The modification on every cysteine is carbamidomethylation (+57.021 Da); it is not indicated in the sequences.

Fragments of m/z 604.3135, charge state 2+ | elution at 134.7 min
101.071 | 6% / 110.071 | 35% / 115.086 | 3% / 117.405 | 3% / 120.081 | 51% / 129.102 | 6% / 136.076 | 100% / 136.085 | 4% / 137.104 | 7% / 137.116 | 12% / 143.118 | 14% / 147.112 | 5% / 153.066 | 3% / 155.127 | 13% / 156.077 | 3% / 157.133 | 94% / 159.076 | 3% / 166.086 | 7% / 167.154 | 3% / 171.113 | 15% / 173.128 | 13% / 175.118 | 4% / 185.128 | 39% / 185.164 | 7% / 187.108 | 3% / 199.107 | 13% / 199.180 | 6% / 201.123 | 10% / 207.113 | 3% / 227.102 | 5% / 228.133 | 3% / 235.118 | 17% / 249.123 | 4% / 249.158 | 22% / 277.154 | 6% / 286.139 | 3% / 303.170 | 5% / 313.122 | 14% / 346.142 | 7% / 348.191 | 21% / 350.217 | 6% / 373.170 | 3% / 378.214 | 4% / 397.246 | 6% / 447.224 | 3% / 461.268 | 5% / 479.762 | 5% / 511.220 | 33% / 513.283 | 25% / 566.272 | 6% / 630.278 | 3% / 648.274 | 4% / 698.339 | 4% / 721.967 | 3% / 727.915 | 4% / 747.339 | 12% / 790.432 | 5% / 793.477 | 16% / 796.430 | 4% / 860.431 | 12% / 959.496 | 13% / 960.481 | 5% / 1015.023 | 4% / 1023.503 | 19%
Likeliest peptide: ALYIVHPTM(ox)F
Reliability: confident, 99%
PTMs: oxidation on M9
Molecular formula: C58H86N12O14S
Explained intensity: 73%
Backbone bonds with an ion: 7 of 9
Taxon: Homo sapiens
Measured neutral mass: 1206.612 Da
Order not shown by the fragments: A1-L2, P7-T8
Labelled peaks:
101.071 | 6% ? / 110.071 | 35% immonium H / 115.086 | 3% ? / 117.405 | 3% ? / 120.081 | 51% immonium F / 129.102 | 6% ? / 136.076 | 100% immonium Y / 136.085 | 4% ? / 137.104 | 7% ? / 137.116 | 12% ? / 143.118 | 14% ? / 147.112 | 5% ? / 153.066 | 3% ? / 155.127 | 13% ? / 156.077 | 3% ? / 157.133 | 94% a2+ / 159.076 | 3% ? / 166.086 | 7% y1+ / 167.154 | 3% ? / 171.113 | 15% PT-CO internal / 173.128 | 13% ? / 175.118 | 4% ? / 185.128 | 39% b2+ / 185.164 | 7% ? / 187.108 | 3% ? / 199.107 | 13% PT internal / 199.180 | 6% ? / 201.123 | 10% ? / 207.113 | 3% ? / 227.102 | 5% ? / 228.133 | 3% ? / 235.118 | 17% HP internal / 249.123 | 4% y2-CH4SO+ / 249.158 | 22% LY-CO internal / 277.154 | 6% LY internal / 286.139 | 3% ? / 303.170 | 5% ? / 313.122 | 14% y2+ / 346.142 | 7% PTM(ox) internal / 348.191 | 21% b3+ / 350.217 | 6% IVH internal / 373.170 | 3% ? / 378.214 | 4% ? / 397.246 | 6% ? / 447.224 | 3% y4-CH4SO+ / 461.268 | 5% b4+ / 479.762 | 5% ? / 511.220 | 33% y4+ / 513.283 | 25% YIVH internal / 566.272 | 6% ? / 630.278 | 3% y5-H2O+ / 648.274 | 4% y5+ / 698.339 | 4% ? / 721.967 | 3% ? / 727.915 | 4% ? / 747.339 | 12% y6+ / 790.432 | 5% ? / 793.477 | 16% ? / 796.430 | 4% y7-CH4SO+ / 860.431 | 12% y7+ / 959.496 | 13% y8-CH4SO+ / 960.481 | 5% ? / 1015.023 | 4% ? / 1023.503 | 19% y8+

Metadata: organism=Homo sapiens. Fragmented by HCD.